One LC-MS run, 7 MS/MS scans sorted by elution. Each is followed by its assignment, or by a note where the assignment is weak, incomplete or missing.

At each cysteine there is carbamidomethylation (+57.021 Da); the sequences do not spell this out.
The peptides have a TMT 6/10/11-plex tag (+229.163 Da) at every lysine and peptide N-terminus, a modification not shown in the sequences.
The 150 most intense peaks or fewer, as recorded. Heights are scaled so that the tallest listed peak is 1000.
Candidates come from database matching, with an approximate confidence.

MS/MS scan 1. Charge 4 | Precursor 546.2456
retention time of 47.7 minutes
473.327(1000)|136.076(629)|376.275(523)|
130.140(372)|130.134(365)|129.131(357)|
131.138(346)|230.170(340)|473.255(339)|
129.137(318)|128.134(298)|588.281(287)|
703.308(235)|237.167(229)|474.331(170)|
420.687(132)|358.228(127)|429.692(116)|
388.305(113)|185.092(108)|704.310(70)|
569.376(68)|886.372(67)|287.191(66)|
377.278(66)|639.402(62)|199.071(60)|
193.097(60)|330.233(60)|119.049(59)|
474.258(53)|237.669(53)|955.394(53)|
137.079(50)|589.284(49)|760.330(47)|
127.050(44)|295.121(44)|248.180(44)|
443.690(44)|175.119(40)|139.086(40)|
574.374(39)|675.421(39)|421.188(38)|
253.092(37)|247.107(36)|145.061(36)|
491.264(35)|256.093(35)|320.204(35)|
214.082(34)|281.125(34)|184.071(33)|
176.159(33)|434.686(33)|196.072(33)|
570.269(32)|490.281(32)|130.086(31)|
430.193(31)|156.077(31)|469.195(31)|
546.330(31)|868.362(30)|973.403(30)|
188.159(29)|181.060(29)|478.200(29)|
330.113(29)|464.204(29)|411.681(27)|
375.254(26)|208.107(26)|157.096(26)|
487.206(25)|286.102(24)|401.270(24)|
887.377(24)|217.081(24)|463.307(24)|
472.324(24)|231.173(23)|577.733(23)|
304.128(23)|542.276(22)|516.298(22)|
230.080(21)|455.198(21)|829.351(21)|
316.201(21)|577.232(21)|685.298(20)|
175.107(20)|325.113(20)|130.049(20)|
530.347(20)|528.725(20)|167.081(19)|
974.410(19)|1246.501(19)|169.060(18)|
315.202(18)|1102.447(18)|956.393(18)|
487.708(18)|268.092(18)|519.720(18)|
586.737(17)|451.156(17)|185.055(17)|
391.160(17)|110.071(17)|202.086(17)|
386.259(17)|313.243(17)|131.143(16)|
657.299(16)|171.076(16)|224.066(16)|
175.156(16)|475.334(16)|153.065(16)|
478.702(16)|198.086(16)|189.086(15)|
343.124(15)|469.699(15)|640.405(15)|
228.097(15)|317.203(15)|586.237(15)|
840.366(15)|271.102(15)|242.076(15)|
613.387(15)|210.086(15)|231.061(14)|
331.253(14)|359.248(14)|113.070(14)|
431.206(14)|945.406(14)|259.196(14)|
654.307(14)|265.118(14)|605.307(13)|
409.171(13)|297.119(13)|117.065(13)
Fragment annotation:
ion	m/z
y1	376.28
y2	473.33
y2++	237.17
y3	574.37
y4	675.42
b1	287.19
b2	358.23
b3	473.26
b4	588.28
b5	703.31
b6	760.33
y1-NH3	359.25
b4-H2O	570.27
b5-H2O	685.30
b7-H3PO4	829.35
b8-H3PO4	886.37
b9-H3PO4	973.40
b10-H3PO4	1102.45
b12-H3PO4	1246.50
a1	259.20
a2	330.23
internal-GS-CO	117.07
internal-GS-H2O	127.05
internal-GS	145.06
internal-SE-CO	189.09
internal-SE-H2O	199.07
internal-SE	217.08
internal-DN[Deamidated]	231.06
internal-YT-H2O	247.11
internal-YT	265.12
internal-SGYT	409.17
immonium Y	136.08
intact tag	230.17
reporter	128.13
reporter	129.13
reporter	129.14
reporter	130.13
reporter	130.14
reporter	131.14
reporter	131.14
immonium Y isotope	137.08
intact tag isotope	231.17
y2++ isotope	237.67
y1 isotope	377.28
b3 isotope	474.26
y2 isotope	474.33
y2 2nd isotope	475.33
b4 isotope	589.28
b5 isotope	704.31
b8-H3PO4 isotope	887.38
b9-H3PO4 isotope	974.41
Candidate: GADN[Deamidated]DGS[Phospho]GSESGYTTPK (prob. 0.75); or anything else (prob. 0.25)

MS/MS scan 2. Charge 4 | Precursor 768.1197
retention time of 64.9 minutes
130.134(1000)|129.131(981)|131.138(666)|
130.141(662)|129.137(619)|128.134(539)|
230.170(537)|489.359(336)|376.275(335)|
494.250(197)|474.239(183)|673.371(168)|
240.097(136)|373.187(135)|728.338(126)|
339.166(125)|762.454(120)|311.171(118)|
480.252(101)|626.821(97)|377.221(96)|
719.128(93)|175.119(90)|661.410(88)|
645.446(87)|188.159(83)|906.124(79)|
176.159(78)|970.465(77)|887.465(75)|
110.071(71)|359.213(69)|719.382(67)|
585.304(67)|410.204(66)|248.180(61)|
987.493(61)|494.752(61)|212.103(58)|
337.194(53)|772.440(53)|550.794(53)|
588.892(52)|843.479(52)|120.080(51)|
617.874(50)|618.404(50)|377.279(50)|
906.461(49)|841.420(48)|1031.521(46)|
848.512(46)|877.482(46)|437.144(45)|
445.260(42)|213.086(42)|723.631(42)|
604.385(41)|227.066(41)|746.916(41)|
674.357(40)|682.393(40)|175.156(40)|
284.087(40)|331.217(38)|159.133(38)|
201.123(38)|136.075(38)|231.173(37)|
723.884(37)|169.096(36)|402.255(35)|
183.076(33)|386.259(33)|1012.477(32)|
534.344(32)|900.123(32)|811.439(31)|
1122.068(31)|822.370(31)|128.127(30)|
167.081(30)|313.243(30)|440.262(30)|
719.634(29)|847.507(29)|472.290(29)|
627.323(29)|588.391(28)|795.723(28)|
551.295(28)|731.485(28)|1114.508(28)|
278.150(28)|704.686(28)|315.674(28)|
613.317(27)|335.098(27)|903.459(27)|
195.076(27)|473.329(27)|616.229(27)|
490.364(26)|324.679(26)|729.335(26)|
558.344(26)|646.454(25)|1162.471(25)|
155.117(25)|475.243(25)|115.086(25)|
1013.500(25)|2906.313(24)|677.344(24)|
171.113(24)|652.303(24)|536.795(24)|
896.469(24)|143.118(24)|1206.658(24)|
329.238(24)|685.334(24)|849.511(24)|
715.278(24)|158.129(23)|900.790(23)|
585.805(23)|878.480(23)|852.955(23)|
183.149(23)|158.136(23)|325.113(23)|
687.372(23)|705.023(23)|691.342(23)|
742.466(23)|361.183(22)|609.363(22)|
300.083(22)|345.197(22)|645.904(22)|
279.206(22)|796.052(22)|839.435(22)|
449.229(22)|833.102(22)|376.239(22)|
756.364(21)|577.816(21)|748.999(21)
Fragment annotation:
ion	m/z
y1	376.28
y2	489.36
y3	604.39
y4	661.41
y5	762.45
y6	877.48
y7++	617.87
y8++	682.39
y9++	746.92
y10++	811.44
b1	359.21
b2	474.24
b3++	315.67
b4++	373.19
b6	987.49
b6++	494.25
b7++	550.79
y7-NH3++	609.36
y11-H3PO4++	852.96
b3-NH3	613.32
b4-NH3	728.34
b5-NH3	841.42
b6-NH3	970.47
b8-H3PO4++	585.30
a1	331.22
intact tag	230.17
reporter	128.13
reporter	128.13
reporter	129.13
reporter	129.14
reporter	130.13
reporter	130.14
reporter	131.14
intact tag isotope	231.17
y1 isotope	377.28
b2 isotope	475.24
y2 isotope	490.36
b6++ isotope	494.75
b7++ isotope	551.30
b8-H3PO4++ isotope	585.81
b4-NH3 isotope	729.34
y6 isotope	878.48
Candidate: EN[Deamidated]RDIEIS[Phospho]T[Phospho]EEEKDTGDLK (prob. 0.90)
Modified residues: deamidation on N2, phosphorylation on S8 and phosphorylation on T9
Taxon: Homo sapiens

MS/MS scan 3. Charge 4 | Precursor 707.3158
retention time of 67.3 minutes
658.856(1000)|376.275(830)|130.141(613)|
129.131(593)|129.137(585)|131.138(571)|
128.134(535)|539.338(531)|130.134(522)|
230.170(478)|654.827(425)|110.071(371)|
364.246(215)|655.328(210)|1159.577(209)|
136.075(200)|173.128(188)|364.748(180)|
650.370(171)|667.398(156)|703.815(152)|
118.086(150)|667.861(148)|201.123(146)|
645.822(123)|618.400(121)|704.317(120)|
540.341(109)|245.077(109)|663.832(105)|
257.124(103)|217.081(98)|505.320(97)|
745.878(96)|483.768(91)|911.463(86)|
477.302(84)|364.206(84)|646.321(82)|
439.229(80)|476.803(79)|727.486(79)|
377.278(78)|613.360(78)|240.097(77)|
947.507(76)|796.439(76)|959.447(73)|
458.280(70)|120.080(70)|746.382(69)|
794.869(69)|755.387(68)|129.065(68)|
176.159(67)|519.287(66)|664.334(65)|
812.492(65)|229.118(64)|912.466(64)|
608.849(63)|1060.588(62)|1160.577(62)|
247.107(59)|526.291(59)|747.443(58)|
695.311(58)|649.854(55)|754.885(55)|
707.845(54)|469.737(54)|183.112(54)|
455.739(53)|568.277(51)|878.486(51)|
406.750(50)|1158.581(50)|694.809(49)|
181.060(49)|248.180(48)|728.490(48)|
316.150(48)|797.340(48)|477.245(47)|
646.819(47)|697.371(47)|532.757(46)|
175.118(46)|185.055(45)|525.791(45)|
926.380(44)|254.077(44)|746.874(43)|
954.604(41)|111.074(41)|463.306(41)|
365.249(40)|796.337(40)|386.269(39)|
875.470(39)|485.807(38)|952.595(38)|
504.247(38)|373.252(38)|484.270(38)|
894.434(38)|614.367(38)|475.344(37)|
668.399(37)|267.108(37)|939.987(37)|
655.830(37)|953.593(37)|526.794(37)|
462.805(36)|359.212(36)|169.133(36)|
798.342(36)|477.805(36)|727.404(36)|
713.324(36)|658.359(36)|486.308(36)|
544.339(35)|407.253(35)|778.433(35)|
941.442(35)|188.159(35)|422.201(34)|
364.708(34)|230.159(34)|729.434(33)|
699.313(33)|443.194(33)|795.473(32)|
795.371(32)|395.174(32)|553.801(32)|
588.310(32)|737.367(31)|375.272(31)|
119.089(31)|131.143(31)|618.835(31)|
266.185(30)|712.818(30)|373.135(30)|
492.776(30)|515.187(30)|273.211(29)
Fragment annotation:
ion	m/z
y1	376.28
y2	539.34
y3	667.40
y4	796.44
y5	911.46
b1	386.27
b3	544.34
b6++	469.74
y3-NH3	650.37
y4-H2O	778.43
y5-NH3	894.43
b4-H3PO4	613.36
b5-H3PO4	727.40
b5-H3PO4++	364.21
b7-H3PO4++	504.25
b8-H3PO4++	532.76
b9-H3PO4++	568.28
internal-DIS	316.15
internal-DEQ	373.14
immonium Y	136.08
intact tag	230.17
reporter	128.13
reporter	129.13
reporter	129.14
reporter	130.13
reporter	130.14
reporter	131.14
reporter	131.14
b5-H3PO4++ isotope	364.71
y1 isotope	377.28
y2 isotope	540.34
b4-H3PO4 isotope	614.37
y3 isotope	668.40
y5 isotope	912.47
Candidate: RTGS[Phospho]NIS[Phospho]GASS[Phospho]DISLDEQYK (prob. 0.40); or RTGS[Phospho]NIS[Phospho]GAS[Phospho]SDISLDEQYK (prob. 0.30); or RTGS[Phospho]NIS[Phospho]GASSDIS[Phospho]LDEQYK (prob. 0.20)
The peaks do not settle the modification site.
Taxon: Homo sapiens

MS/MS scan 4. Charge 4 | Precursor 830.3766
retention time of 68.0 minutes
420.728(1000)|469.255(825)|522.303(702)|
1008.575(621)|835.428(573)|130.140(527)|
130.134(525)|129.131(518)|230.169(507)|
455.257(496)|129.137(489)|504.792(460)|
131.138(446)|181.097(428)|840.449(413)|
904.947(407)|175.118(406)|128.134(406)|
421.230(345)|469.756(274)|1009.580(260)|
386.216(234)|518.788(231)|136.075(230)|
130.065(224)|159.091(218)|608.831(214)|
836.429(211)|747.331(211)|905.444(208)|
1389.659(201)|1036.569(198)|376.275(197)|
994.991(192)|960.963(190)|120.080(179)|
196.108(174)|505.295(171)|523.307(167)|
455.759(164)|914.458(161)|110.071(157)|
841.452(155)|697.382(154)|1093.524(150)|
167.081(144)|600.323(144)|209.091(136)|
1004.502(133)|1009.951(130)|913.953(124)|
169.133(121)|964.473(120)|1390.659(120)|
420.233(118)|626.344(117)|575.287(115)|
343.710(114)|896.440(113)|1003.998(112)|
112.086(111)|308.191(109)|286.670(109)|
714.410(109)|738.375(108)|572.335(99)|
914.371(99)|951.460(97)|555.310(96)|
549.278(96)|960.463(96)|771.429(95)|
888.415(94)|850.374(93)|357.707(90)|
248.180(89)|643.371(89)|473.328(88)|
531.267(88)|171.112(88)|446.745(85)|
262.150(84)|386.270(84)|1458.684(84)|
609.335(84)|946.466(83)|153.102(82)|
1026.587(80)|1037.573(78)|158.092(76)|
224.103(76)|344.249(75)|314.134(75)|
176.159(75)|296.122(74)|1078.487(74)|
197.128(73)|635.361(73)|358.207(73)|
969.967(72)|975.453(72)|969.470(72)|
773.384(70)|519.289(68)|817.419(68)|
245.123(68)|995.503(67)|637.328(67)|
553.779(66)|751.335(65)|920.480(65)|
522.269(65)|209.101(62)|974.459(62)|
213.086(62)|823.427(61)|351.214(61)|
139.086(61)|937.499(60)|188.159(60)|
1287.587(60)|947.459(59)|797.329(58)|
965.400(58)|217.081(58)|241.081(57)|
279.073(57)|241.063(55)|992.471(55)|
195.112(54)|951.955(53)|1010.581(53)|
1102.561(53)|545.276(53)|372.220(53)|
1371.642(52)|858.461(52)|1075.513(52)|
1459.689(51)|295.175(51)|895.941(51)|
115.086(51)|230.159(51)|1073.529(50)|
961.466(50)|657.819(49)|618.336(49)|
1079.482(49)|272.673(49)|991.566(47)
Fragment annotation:
ion	m/z
y1	175.12
y2	262.15
y4	522.30
y5	637.33
y6	738.38
y7	835.43
y8	964.47
y12	1389.66
b1	386.27
b3	572.34
b3++	286.67
b4	643.37
b5	714.41
b5++	357.71
b6	771.43
b6++	386.22
y1-NH3	158.09
y2-NH3	245.12
y7-H2O	817.42
y8-H2O	946.47
y12-H2O	1371.64
y13-H3PO4	1458.68
y16-H3PO4++	904.95
b3-NH3	555.31
b4-NH3	626.34
b5-NH3	697.38
b7-H3PO4	840.45
b7-H3PO4++	420.73
b8-H3PO4	937.50
b8-H3PO4++	469.26
b9-H3PO4	1036.57
b9-H3PO4++	518.79
b11-H3PO4++	657.82
internal-PV-CO	169.13
internal-PP	195.11
internal-PV	197.13
internal-TD	217.08
internal-PT[Phospho]	279.07
internal-PTD-H2O	296.12
internal-PTD	314.13
internal-PPR	351.21
immonium R-NH3	112.09
immonium F	120.08
intact tag	230.17
reporter	128.13
reporter	129.13
reporter	129.14
reporter	130.13
reporter	130.14
reporter	131.14
b5++ isotope	358.21
b7-H3PO4++ isotope	421.23
b8-H3PO4++ isotope	469.76
b9-H3PO4++ isotope	519.29
y4 isotope	523.31
y7 isotope	836.43
b7-H3PO4 isotope	841.45
y16-H3PO4++ isotope	905.44
b9-H3PO4 isotope	1037.57
y12 isotope	1390.66
y13-H3PO4 isotope	1459.69
Candidate: RGEAAGS[Phospho]PVPT[Phospho]PPRS[Phospho]PAQEEPTDFLSR (prob. 0.99)
Modified residues: phosphorylation on S7, phosphorylation on T11 and phosphorylation on S15
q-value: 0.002
Taxon: Homo sapiens

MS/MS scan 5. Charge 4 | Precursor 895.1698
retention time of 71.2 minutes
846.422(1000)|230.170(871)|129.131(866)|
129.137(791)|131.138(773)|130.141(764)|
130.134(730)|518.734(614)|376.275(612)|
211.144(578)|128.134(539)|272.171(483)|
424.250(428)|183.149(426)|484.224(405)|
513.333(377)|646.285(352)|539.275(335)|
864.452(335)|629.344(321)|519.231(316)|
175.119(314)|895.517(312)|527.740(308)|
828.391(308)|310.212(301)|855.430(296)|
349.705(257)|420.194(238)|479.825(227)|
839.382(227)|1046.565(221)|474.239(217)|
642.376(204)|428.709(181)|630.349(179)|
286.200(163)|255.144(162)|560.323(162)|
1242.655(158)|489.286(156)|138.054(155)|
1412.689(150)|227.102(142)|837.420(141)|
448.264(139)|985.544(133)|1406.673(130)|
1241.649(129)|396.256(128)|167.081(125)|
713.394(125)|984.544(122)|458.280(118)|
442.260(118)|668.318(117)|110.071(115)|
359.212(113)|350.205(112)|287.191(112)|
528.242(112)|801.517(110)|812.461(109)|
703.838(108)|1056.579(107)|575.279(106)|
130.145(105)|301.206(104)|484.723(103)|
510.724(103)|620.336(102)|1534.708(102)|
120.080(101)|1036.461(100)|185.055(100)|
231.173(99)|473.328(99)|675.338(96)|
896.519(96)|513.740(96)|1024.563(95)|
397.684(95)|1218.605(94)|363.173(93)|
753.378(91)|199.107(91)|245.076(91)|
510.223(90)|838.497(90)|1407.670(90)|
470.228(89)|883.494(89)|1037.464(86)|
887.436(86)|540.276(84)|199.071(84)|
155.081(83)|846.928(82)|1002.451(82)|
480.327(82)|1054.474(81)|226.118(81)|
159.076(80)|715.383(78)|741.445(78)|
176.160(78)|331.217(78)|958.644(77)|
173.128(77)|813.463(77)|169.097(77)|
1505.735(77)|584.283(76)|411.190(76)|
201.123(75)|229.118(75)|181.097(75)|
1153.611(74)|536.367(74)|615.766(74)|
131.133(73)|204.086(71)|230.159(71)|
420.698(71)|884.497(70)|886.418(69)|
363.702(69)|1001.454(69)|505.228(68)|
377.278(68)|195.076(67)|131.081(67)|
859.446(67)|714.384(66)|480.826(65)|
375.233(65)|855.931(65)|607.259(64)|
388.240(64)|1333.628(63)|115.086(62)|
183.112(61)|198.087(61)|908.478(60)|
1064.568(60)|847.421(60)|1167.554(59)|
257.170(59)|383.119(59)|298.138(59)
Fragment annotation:
ion	m/z
y1	376.28
y2	513.33
y2++	257.17
y3	642.38
y4	741.45
y5	838.50
y6++	448.26
y7	1024.56
y8	1153.61
b1	287.19
b2	424.25
b3	539.28
b4	668.32
b5++	363.17
b6	839.38
b6++	420.19
b7++	484.22
y24-H3PO4++	1406.67
b6-H2O++	411.19
b8-H3PO4	1036.46
b8-H3PO4++	518.73
b9-H3PO4++	575.28
a2	396.26
internal-AEP	298.14
internal-PIV	310.21
immonium H	110.07
intact tag	230.17
reporter	128.13
reporter	129.13
reporter	129.14
reporter	130.13
reporter	130.14
reporter	130.15
reporter	131.13
reporter	131.14
intact tag isotope	231.17
y1 isotope	377.28
b6++ isotope	420.70
b7++ isotope	484.72
b8-H3PO4++ isotope	519.23
b3 isotope	540.28
b8-H3PO4 isotope	1037.46
Candidate: GHN[Deamidated]EGNQS[Phospho]LIS[Phospho]AEPIVVSSDEEGPVEHK (prob. 0.90)
Modified residues: deamidation on N3, phosphorylation on S8 and phosphorylation on S11
Taxon: Homo sapiens

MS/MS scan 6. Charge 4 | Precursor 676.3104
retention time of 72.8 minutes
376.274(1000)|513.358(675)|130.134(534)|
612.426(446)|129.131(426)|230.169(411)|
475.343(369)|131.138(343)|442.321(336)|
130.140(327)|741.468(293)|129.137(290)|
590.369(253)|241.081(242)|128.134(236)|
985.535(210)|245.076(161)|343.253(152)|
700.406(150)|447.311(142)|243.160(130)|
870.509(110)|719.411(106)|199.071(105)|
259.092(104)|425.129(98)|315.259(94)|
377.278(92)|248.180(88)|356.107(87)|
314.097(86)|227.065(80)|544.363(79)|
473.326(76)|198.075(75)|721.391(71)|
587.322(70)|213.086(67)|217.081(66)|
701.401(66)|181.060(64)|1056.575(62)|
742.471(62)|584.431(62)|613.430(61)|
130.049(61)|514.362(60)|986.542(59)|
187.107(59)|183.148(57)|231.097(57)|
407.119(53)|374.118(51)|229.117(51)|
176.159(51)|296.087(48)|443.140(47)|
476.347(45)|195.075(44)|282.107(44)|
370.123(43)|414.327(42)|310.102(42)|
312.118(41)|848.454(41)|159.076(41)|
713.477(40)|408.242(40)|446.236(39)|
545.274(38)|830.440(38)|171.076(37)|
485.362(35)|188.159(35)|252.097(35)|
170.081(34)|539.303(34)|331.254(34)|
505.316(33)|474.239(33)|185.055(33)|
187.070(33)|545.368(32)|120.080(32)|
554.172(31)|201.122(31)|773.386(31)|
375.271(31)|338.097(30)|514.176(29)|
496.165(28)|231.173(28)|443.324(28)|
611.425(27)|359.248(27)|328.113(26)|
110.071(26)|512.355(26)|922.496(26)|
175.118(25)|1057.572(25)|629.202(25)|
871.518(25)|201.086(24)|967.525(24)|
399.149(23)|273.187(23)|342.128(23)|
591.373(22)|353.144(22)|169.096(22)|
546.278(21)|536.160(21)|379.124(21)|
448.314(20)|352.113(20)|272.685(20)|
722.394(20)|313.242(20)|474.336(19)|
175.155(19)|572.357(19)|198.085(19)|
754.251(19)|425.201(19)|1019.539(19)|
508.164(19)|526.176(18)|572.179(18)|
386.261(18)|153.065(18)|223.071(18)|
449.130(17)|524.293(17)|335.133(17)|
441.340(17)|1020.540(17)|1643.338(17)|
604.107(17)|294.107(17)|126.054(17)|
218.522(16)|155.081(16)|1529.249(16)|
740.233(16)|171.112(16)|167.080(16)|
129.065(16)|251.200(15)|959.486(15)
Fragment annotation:
ion	m/z
y1	376.27
y2	475.34
y3	590.37
y4	719.41
y5	848.45
b1	343.25
b2	442.32
b3	513.36
b4	612.43
b5	741.47
b6	870.51
b7	985.54
b8	1056.58
y1-NH3	359.25
y3-H2O	572.36
y4-H2O	701.40
y5-H2O	830.44
y6-H2O	959.49
b7-H2O	967.53
a1	315.26
a2	414.33
a3	485.36
a4	584.43
a5	713.48
internal-DA-CO	159.08
internal-VA	171.11
internal-DA	187.07
internal-AE	201.09
internal-VE-CO	201.12
internal-ED-CO	217.08
internal-ED-H2O	227.07
internal-VE	229.12
internal-EE-CO	231.10
internal-EE-H2O	241.08
internal-ED	245.08
internal-EE	259.09
internal-EED-H2O	356.11
internal-EED	374.12
intact tag	230.17
reporter	128.13
reporter	129.13
reporter	129.14
reporter	130.13
reporter	130.14
reporter	131.14
intact tag isotope	231.17
y1 isotope	377.28
b2 isotope	443.32
y2 isotope	476.35
b3 isotope	514.36
y3 isotope	591.37
b4 isotope	613.43
b5 isotope	742.47
b6 isotope	871.52
b7 isotope	986.54
b8 isotope	1057.57
Candidate: LVAVEEDAES[Phospho]EDEEEEDVK (prob. 0.99)
Modified residues: phosphorylation on S10
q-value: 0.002
Taxon: Homo sapiens
Termini: one end was not made by the enzyme

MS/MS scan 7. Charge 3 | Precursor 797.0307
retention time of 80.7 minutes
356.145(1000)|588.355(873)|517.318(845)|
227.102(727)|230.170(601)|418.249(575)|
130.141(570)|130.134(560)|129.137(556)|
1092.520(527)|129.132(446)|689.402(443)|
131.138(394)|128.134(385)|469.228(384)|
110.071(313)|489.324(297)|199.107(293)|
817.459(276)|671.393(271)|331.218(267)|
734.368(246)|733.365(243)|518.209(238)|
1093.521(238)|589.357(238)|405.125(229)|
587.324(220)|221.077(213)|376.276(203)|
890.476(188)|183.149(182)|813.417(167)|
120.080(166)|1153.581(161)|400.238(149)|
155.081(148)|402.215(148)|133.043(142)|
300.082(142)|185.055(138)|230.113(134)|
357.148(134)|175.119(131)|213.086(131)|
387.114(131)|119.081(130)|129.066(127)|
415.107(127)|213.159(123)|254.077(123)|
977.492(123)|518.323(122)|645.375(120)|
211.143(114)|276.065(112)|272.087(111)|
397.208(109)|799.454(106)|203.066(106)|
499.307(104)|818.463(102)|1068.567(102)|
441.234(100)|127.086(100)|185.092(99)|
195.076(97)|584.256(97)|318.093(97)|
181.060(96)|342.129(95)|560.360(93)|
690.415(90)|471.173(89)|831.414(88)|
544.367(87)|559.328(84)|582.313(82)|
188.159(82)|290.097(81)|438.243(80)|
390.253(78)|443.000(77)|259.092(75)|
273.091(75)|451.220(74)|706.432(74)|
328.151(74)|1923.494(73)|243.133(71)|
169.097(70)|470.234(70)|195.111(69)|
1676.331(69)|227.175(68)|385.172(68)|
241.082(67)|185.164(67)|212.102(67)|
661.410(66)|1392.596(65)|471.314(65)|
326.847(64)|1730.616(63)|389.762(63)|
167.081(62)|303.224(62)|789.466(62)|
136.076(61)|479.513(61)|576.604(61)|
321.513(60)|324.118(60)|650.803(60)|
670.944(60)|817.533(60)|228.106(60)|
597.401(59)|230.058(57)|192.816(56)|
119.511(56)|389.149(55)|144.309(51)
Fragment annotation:
ion	m/z
y2	221.08
b1	331.22
b2	418.25
b3	517.32
b4	588.36
b5	689.40
b6	817.46
b7	977.49
b8	1092.52
y2-H2O	203.07
y3-H2O	318.09
y4-H3PO4	405.13
y5-H3PO4	518.21
b2-H2O	400.24
b3-H2O	499.31
b5-H2O	671.39
b6-H2O	799.45
a1	303.22
a2	390.25
a3	489.32
a4	560.36
a5	661.41
a6	789.47
internal-DPE-H2O	324.12
internal-DPE	342.13
internal-PEE	356.15
internal-PEEI	469.23
internal-DPEE	471.17
internal-PEEII	582.31
immonium C(cam)	133.04
intact tag	230.17
reporter	128.13
reporter	129.13
reporter	129.14
reporter	130.13
reporter	130.14
reporter	131.14
internal-PEE isotope	357.15
internal-PEEI isotope	470.23
b3 isotope	518.32
b4 isotope	589.36
b6 isotope	818.46
b8 isotope	1093.52
Candidate: TSVATQCDPEEIIVLS[Phospho]DSD at M+1 (prob. 0.90); or TSVATQCDPEEIIVLSDS[Phospho]D at M+1 (prob. 0.10)
The peaks do not settle the modification site.
Modified residues: phosphorylation on S16
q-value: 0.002
Taxon: Homo sapiens

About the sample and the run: Sample source (organism): Homo sapiens. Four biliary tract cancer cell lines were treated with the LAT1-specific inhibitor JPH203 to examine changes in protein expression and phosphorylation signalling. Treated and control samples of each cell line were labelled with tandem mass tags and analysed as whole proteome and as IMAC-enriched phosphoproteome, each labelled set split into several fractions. Conditions of this sample: strain: KKU-100; material: biliary tract cancer cells; extract: IMAC phosphopeptide enrichment. Digestion enzyme: trypsin. Instrument | Q Exactive.